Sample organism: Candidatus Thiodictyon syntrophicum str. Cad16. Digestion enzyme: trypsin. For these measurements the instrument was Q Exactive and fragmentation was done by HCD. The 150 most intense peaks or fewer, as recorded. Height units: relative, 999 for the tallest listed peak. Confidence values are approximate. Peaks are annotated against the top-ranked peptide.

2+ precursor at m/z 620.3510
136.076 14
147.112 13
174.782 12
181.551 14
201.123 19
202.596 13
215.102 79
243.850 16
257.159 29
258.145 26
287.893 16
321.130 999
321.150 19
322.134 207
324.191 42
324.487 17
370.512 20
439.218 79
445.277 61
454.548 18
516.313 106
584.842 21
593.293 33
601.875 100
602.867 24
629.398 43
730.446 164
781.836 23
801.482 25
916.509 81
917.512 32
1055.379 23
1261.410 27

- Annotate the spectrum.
  y1 at 147.112; y4 at 445.277; y5 at 516.313; y6 at 629.398; y7 at 730.446; y8 at 801.482; y9 at 916.509; b3 at 324.191; b4 at 439.218; y2-H2O at 257.159; y2-NH3 at 258.145; b6-H2O at 593.293; y9 isotope at 917.512

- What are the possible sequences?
  #1 (pyro)-QLVDATIAGLQK	confident

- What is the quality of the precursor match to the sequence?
  The theoretical value, m/z 620.3508, yields a relative error of +0.3 ppm.

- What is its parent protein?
  Amino acid ABC transporter substrate-binding protein (THSYN_10905, A0A2K8U749), residues 243 to 254.

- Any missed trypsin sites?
  Missed sites: 0.